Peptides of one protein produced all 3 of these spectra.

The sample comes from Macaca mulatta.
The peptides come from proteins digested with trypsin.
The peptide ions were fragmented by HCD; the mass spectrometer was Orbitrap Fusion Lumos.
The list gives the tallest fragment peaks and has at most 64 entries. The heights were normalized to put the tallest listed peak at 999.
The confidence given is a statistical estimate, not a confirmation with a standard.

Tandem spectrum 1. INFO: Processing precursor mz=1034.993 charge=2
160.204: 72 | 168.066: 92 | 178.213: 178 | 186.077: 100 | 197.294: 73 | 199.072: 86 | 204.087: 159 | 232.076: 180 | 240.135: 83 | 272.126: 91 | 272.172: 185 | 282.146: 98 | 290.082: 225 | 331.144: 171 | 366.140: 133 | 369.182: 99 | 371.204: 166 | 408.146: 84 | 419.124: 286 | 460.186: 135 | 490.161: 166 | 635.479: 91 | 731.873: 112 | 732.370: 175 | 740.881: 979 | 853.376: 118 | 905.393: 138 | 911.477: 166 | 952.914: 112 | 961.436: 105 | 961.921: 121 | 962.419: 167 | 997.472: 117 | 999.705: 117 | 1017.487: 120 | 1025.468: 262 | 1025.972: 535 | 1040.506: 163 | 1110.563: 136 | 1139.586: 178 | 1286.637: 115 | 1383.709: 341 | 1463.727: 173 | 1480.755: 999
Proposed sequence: VAC(cam)EEPPFVENGAANLHSK
Probability correct: 0.99
Peaks accounted for: 232.076 AC(cam) internal, 290.082 C(cam)E internal, 331.144 b3, 371.204 y3, 419.124 C(cam)EE internal, 460.186 b4, 490.161 AC(cam)EE internal, 731.873 y14-H2O^2+, 732.370 y14-NH3^2+, 740.881 y14^2+, 911.477 y9, 961.921 b18^2+, 962.419 b18^2+ iso1, 1025.972 p-H2O^2+, 1040.506 y10, 1139.586 y11, 1286.637 y12, 1383.709 y13, 1463.727 y14-NH3, 1480.755 y14

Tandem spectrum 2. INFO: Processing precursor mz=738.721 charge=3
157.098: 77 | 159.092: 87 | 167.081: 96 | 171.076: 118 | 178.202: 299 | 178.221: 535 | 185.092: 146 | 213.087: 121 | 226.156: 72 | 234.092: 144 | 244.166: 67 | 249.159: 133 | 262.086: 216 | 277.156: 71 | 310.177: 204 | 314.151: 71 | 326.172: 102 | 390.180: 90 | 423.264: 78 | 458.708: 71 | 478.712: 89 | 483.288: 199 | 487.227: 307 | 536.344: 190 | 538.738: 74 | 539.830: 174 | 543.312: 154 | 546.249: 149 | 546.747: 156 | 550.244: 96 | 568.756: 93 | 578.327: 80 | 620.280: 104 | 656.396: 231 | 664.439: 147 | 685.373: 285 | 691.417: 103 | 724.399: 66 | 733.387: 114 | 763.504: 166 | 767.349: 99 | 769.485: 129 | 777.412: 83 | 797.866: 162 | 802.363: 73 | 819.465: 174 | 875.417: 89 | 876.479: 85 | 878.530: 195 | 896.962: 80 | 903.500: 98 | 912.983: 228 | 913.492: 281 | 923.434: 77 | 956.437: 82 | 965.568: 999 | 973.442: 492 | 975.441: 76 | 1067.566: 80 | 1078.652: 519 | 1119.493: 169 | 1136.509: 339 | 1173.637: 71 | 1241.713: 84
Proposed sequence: C(cam)TKPDLSNGYISDVKLLYK
Probability correct: 0.99
Peaks accounted for: 185.092 PD-CO internal, 213.087 PD internal, 226.156 KP internal, 234.092 a2, 249.159 YI-CO internal, 262.086 b2, 277.156 YI internal, 310.177 y2, 326.172 PDL internal, 390.180 b3, 423.264 y3, 458.708 b8^2+, 478.712 b9-NH3^2+, 483.288 y8^2+, 487.227 b4, 536.344 y4, 539.830 y9^2+, 568.756 b10^2+, 664.439 y5, 685.373 y18^3+, 763.504 y6, 767.349 b14-NH3^2+, 878.530 y7, 912.983 y16^2+, 913.492 y16^2+ iso1, 965.568 y8, 973.442 b9, 1078.652 y9, 1119.493 b10-NH3, 1136.509 b10, 1241.713 y10

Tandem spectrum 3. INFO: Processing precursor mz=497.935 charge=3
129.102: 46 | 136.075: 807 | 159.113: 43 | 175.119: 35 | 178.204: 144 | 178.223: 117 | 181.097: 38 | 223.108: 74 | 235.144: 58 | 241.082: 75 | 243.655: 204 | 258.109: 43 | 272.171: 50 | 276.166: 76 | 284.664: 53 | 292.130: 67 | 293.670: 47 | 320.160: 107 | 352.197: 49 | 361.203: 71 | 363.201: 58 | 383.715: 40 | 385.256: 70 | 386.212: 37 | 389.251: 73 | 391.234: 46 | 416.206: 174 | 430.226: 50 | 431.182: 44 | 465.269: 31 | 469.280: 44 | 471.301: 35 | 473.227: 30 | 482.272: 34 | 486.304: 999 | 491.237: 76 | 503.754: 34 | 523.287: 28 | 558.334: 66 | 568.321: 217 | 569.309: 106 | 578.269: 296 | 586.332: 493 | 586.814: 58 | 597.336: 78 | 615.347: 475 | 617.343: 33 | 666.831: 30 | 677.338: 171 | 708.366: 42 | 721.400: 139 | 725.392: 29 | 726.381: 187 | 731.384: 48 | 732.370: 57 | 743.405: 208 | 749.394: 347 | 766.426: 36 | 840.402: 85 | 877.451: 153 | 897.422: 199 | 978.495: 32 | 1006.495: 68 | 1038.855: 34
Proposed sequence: QRTLSYQEPLRT
Probability correct: 0.99
Peaks accounted for: 136.075 Y immonium, 235.144 y4-NH3^2+, 243.655 y4^2+, 258.109 QE internal, 276.166 y2, 284.664 b5-H2O^2+, 292.130 YQ internal, 293.670 b5^2+, 363.201 y6-H2O^2+, 386.212 b3, 389.251 y3, 430.226 b7-H2O^2+, 469.280 y4-NH3, 482.272 b4-NH3, 486.304 y4, 503.754 b8^2+, 558.334 a5, 568.321 b5-H2O, 569.309 b5-NH3, 586.332 b5, 597.336 y5-H2O, 615.347 y5, 721.400 a6, 725.392 y6-H2O, 726.381 y6-NH3, 731.384 b6-H2O, 732.370 b6-NH3, 743.405 y6, 749.394 b6, 877.451 b7, 978.495 a8, 1006.495 b8

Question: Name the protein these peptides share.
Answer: Coagulation factor XIII B chain (F13B, F6XAB8).

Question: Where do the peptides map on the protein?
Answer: CTKPDLSNGYISDVKLLYK (91-109), VACEEPPFVENGAANLHSK (334-352), QRTLSYQEPLRT (650-661).

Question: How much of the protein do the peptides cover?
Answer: 8%, that is 50 of 661 residues.